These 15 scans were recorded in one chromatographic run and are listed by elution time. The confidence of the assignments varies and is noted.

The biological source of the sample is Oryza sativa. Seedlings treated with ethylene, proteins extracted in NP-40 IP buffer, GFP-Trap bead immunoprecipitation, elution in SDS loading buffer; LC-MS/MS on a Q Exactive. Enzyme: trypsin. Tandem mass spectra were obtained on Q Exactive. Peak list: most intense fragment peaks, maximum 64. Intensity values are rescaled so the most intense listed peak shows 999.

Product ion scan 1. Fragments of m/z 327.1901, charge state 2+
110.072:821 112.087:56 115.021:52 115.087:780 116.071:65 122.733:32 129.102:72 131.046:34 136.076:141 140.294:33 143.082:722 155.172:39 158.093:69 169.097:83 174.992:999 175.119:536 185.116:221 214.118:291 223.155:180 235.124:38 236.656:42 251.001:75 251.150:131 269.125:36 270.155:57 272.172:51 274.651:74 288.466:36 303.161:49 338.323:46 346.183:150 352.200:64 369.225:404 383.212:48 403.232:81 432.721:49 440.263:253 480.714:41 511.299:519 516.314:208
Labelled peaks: 175.119 (y1 +R), 272.172 (y2 +P), 369.225 (y3 +P), 440.263 (y4 +A), 511.299 (y5 +A), 143.082 (b2 +AA), 214.118 (b3 +A), 158.093 (y1-NH3), 352.200 (y3-NH3), 115.087 (a2), 169.097 (int. AP), 112.087 (imm. R-NH3)
Peptide matches:
1) AAAAPPR (medium, 80%)

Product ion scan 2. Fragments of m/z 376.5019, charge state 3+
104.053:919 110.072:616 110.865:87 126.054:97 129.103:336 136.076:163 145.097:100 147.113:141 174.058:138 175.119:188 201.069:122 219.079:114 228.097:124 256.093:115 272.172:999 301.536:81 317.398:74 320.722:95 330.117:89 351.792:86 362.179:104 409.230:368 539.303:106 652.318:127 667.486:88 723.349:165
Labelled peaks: 175.119 (y1 +R), 272.172 (y2 +P), 409.230 (y3 +H), 652.318 (y5 +NE), 723.349 (y6 +A), 362.179 (y6++), 219.079 (a2), 104.053 (imm. M), 110.072 (imm. H)
Peptide matches:
1) MDGTANEHPR (fairly high, 85%)

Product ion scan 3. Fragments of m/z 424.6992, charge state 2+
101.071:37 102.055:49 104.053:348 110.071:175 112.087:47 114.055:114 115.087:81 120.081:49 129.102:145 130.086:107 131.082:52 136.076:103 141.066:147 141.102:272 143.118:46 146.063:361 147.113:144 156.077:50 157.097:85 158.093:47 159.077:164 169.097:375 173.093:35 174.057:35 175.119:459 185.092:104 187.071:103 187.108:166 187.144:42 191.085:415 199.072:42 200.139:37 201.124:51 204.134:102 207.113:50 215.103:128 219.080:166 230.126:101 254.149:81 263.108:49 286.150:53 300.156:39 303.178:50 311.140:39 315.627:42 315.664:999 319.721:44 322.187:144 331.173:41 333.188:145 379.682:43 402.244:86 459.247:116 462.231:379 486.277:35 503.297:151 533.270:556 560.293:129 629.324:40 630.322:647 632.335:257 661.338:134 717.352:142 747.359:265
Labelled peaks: 175.119 (y1 +R), 333.188 (y3 +AS), 462.231 (y4 +E), 533.270 (y5 +A), 630.322 (y6 +P), 315.664 (y6++), 717.352 (y7 +S), 219.080 (b2 +MS), 158.093 (y1-NH3), 191.085 (a2), 131.082 (int. AS-CO), 141.066 (int. AS-H2O), 141.102 (int. PA-CO), 157.097 (int. SP-CO), 159.077 (int. AS), 169.097 (int. PA), 185.092 (int. SP), 102.055 (imm. E), 104.053 (imm. M), 112.087 (imm. R-NH3)
Peptide matches:
1) MSPAEASR (fairly high, 95%)

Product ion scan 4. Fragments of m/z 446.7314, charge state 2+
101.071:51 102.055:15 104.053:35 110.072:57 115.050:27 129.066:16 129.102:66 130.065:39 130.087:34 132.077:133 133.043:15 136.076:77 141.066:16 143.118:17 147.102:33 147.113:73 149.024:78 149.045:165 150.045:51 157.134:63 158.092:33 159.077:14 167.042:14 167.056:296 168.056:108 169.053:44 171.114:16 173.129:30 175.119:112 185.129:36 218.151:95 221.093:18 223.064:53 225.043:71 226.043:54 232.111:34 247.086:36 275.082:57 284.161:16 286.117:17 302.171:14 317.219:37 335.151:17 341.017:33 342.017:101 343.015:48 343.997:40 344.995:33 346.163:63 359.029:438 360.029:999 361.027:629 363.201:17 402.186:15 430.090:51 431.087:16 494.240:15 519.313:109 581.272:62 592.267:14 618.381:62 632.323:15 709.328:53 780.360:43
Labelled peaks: 147.113 (y1 +K), 218.151 (y2 +A), 317.219 (y3 +V), 519.313 (y5 +TT), 618.381 (y6 +V), 275.082 (b2 +NC[+57.0215]), 129.102 (y1-H2O), 130.087 (y1-NH3), 247.086 (a2), 133.043 (imm. C(cam))
Peptide matches:
1) NC[+57.0215]VTTVAK (fairly high, 90%)

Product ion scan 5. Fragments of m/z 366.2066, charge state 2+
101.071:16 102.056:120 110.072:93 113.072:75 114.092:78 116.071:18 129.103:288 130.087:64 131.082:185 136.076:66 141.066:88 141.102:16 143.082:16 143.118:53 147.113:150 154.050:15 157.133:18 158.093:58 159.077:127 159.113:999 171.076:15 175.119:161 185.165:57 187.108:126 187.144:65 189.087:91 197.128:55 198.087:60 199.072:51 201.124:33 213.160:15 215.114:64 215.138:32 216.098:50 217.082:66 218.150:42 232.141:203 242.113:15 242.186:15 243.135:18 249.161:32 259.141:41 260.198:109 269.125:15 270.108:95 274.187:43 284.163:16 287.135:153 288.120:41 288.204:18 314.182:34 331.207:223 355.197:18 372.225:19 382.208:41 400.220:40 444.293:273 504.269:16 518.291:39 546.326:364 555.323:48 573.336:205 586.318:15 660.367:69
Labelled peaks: 175.119 (y1 +R), 232.141 (y2 +G), 331.207 (y3 +V), 444.293 (y4 +L), 573.336 (y5 +E), 660.367 (y6 +S), 159.077 (b2 +AS), 288.120 (b3 +E), 158.093 (y1-NH3), 215.114 (y2-NH3), 314.182 (y3-NH3), 555.323 (y5-H2O), 141.066 (b2-H2O), 270.108 (b3-H2O), 131.082 (a2), 102.056 (imm. E)
Peptide matches:
1) ASELVGR (high, 98%)

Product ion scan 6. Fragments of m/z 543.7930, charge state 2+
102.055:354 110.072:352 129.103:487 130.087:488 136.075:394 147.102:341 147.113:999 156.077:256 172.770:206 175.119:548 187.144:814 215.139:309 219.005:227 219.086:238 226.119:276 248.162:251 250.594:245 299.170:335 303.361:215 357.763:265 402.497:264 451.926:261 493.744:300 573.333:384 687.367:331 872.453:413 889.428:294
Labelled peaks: 147.113 (y1 +K), 248.162 (y2 +T), 573.333 (y5 +PDL), 687.367 (y6 +N), 872.453 (y8 +GQ), 215.139 (b2 +LT), 129.103 (y1-H2O), 130.087 (y1-NH3), 187.144 (a2)
Peptide matches:
1) LTGQNPDLTK (fairly high, 90%)

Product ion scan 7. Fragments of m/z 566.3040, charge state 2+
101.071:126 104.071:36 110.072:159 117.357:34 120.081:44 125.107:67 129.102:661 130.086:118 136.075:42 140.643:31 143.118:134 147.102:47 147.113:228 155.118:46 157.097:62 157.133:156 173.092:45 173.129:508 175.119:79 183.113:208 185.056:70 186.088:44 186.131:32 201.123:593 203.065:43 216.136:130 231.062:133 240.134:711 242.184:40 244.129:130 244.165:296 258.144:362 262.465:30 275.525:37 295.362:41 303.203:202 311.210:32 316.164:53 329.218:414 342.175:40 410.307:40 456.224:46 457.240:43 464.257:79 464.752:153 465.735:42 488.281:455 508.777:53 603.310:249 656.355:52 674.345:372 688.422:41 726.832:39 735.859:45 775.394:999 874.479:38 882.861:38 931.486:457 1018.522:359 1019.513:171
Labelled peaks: 147.113 (y1 +K), 303.203 (y3 +GV), 488.281 (y5 +GQ), 603.310 (y6 +D), 674.345 (y7 +A), 775.394 (y8 +T), 931.486 (y10 +GV), 1018.522 (y11 +S), 201.123 (b2 +LS), 258.144 (b3 +G), 129.102 (y1-H2O), 130.086 (y1-NH3), 457.240 (y10-H2O++), 183.113 (b2-H2O), 240.134 (b3-H2O), 173.129 (a2), 157.097 (int. GV), 173.092 (int. TA), 186.088 (int. GQ), 244.129 (int. SGV), 342.175 (int. GQGV), 101.071 (imm. Q)
Peptide matches:
1) LSGVTADGQGVK (high, 99%)

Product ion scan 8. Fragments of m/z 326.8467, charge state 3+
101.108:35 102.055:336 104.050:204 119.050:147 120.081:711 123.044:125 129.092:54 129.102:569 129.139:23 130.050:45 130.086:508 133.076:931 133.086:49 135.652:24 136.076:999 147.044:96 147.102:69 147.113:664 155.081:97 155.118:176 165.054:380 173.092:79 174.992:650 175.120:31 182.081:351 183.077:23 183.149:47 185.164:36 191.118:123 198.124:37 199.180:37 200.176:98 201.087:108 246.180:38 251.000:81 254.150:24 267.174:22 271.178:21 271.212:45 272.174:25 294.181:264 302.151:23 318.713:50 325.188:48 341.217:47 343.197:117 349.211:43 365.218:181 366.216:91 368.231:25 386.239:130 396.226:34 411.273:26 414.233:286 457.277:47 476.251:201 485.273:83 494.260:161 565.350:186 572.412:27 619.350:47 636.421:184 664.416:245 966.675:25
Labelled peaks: 147.113 (y1 +K), 294.181 (y2 +F), 365.218 (y3 +A), 494.260 (y4 +E), 343.197 (b3 +KVD), 414.233 (b4 +A), 485.273 (b5 +A), 129.102 (y1-H2O), 130.086 (y1-NH3), 476.251 (y4-H2O), 325.188 (b3-H2O), 396.226 (b4-H2O), 101.108 (a1), 200.176 (a2), 386.239 (a4), 457.277 (a5), 102.055 (imm. E), 120.081 (imm. F)
Peptide matches:
1) KVDAAEAFK (high, 99%)

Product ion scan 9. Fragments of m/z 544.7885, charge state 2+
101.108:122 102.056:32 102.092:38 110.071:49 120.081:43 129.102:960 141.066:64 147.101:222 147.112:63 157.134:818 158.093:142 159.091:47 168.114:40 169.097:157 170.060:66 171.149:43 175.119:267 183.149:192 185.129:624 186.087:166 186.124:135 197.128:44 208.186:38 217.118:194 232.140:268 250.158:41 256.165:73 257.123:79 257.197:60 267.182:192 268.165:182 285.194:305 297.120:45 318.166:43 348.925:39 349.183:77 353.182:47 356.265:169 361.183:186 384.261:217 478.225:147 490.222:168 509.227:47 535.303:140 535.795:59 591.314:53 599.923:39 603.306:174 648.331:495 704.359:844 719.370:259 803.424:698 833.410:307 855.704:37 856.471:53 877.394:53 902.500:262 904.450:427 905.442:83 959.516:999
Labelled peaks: 175.119 (y1 +R), 349.183 (y3 +SS), 478.225 (y4 +E), 591.314 (y5 +L), 648.331 (y6 +G), 719.370 (y7 +A), 833.410 (y8 +N), 904.450 (y9 +A), 185.129 (b2 +AL), 256.165 (b3 +A), 158.093 (y1-NH3), 353.182 (b4-NH3), 157.134 (a2), 257.123 (int. ANA), 102.056 (imm. E)
Peptide matches:
1) ALANAGLESSR (high, 99%)
Likely interfering peptide: KGVVTLEEGR (2+, m/z 544.31): 186.124 (b2), 232.140 (y2), 285.194 (b3), 361.183 (y3), 384.261 (b4), 490.222 (y4), 603.306 (y5), 704.359 (y6), 803.424 (y7), 902.500 (y8), 959.516 (y9)

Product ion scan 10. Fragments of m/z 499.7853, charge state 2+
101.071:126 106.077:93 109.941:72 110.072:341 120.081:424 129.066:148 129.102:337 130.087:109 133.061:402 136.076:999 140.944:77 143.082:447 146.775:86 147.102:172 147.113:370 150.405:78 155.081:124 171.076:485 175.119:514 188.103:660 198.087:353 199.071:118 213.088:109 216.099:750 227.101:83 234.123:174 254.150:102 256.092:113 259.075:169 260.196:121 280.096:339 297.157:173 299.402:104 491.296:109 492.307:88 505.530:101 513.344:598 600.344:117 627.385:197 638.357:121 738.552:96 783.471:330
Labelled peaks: 147.113 (y1 +K), 260.196 (y2 +L), 513.344 (y5 +PGV), 627.385 (y6 +N), 783.471 (y8 +GV), 216.099 (b2 +NT), 129.102 (y1-H2O), 130.087 (y1-NH3), 198.087 (b2-H2O), 199.071 (b2-NH3), 256.092 (b3-NH3), 188.103 (a2), 254.150 (int. PGV)
Peptide matches:
1) NTGVNPGVLK (fairly high, 90%)

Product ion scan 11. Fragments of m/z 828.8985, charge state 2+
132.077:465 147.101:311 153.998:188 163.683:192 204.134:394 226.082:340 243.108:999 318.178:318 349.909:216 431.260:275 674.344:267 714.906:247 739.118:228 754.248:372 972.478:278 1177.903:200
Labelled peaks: 204.134 (y2 +GK), 318.178 (y3 +N), 431.260 (y4 +L), 674.344 (y6 +NE), 243.108 (b2 +NQ), 226.082 (b2-NH3)
Peptide matches:
1) NQQDAQNAINELNGK (fairly high, 90%)

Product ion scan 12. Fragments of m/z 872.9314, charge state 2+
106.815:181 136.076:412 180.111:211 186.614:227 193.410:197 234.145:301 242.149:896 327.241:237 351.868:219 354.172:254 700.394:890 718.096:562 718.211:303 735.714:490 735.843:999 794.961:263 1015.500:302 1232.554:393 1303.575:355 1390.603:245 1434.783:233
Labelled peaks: 234.145 (y2 +SK), 700.394 (y6), 1015.500 (y9 +GEE), 1232.554 (y11 +GC[+57.0215]), 1303.575 (y12 +A), 1390.603 (y13 +S), 242.149 (b3 +LAG)
Peptide matches:
1) LAGLSAGC[+57.0215]GEEPQQLSK (fairly high, 90%)

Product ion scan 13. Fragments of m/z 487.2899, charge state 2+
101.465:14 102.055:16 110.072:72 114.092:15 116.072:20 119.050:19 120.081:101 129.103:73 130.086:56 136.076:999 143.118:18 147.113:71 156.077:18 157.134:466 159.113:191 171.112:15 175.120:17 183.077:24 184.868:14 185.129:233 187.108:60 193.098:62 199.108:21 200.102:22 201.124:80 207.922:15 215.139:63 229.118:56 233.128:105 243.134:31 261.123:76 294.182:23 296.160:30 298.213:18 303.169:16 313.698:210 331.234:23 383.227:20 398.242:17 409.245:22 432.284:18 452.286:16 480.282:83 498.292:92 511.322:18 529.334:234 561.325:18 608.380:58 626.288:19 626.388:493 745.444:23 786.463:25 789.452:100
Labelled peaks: 147.113 (y1 +K), 331.234 (y3 +LA), 432.284 (y4 +T), 529.334 (y5 +P), 626.388 (y6 +P), 313.698 (y6++), 789.452 (y7 +Y), 185.129 (b2 +AL), 129.103 (y1-H2O), 130.086 (y1-NH3), 201.124 (y2-NH3), 511.322 (y5-H2O), 608.380 (y6-H2O), 157.134 (a2), 171.112 (int. PT-CO), 199.108 (int. PT), 215.139 (int. TL), 233.128 (int. YP-CO), 261.123 (int. YP), 296.160 (int. PPT), 383.227 (int. PTLA), 409.245 (int. PPTL), 480.282 (int. PPTLA), 136.076 (imm. Y)
Peptide matches:
1) ALYPPTLAK (fairly high, 95%)

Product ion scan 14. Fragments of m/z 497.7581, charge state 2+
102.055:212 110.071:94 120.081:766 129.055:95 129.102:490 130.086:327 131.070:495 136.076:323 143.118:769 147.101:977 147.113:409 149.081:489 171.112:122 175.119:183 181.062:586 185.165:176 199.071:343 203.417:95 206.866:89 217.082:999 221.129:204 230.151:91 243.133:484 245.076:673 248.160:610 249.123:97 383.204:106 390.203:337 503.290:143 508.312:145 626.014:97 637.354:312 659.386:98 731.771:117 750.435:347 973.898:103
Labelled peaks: 147.113 (y1 +K), 248.160 (y2 +T), 508.312 (y4 +FI), 637.354 (y5 +E), 750.435 (y6 +I), 245.076 (b2 +DE), 129.102 (y1-H2O), 130.086 (y1-NH3), 230.151 (y2-H2O), 217.082 (a2), 390.203 (int. IEF), 102.055 (imm. E), 120.081 (imm. F)
Peptide matches:
1) DEIEFITK (fairly high, 90%)

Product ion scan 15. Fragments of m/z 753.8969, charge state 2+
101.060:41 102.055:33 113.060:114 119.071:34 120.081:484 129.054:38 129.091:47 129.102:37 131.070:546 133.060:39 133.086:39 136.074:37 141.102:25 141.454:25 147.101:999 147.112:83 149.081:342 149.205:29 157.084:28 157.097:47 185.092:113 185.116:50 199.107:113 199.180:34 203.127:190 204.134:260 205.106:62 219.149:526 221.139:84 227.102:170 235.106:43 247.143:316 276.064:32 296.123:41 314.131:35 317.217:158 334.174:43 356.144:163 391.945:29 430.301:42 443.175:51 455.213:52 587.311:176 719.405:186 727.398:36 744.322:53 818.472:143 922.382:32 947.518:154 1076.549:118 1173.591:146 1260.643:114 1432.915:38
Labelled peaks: 147.112 (y1 +K), 204.134 (y2 +G), 317.217 (y3 +L), 430.301 (y4 +I), 719.405 (y7 +SAM), 818.472 (y8 +V), 947.518 (y9 +E), 1076.549 (y10 +E), 587.311 (y11++ +P), 1260.643 (y12 +S), 247.143 (b2 +VF), 334.174 (b3 +S), 129.102 (y1-H2O), 219.149 (a2), 157.097 (int. SP-CO), 185.092 (int. SP), 199.107 (int. PE-CO), 227.102 (int. PE), 235.106 (int. FS), 296.123 (int. SPE-H2O), 314.131 (int. SPE), 356.144 (int. PEE), 443.175 (int. SPEE), 455.213 (int. PEEV), 102.055 (imm. E), 120.081 (imm. F)
Peptide matches:
1) VFSPEEVSAMILGK (high, 99%)